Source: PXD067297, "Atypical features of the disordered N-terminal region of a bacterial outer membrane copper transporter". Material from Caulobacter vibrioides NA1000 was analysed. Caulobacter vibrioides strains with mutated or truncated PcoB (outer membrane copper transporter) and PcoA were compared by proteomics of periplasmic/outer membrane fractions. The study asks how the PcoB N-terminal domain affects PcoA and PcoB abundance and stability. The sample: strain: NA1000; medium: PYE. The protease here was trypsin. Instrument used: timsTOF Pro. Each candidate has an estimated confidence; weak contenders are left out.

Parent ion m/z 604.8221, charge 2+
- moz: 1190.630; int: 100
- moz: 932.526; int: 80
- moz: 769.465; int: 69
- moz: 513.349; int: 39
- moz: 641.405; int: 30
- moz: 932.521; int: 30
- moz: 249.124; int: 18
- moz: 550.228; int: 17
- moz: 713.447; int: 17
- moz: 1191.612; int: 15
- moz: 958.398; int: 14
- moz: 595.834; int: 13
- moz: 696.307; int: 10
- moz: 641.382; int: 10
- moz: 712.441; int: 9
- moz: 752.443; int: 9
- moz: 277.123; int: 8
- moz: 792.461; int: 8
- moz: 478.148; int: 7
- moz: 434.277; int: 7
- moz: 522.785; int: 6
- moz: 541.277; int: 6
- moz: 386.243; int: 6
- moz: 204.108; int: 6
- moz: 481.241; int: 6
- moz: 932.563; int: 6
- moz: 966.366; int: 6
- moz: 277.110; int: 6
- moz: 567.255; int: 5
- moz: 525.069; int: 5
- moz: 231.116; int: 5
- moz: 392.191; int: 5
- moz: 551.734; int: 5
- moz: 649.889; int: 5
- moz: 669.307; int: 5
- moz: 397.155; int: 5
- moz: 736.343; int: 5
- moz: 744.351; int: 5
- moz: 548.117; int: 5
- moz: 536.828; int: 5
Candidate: EFYGAQPLRK (prob. 99%)
Mods: none
Molecular formula: C56H85N15O15
Monoisotopic mass: 1207.6350 Da
Mass error: -4.4 ppm
Matched intensity: 46%
Source protein: Penicillin-binding protein 1A (pbpY, A0A0H3C958)
Protein positions: 501-510
Precursor neutral mass: 1207.630 Da
Matched peaks:
* 249.124 = a(2)
* 513.349 = y(4)
* 550.228 = b(5)-H2O
* 641.405 = y(5)
* 696.307 = b(6)
* 712.441 = y(6)
* 752.443 = y(7)-NH3
* 769.465 = y(7)
* 932.526 = y(8)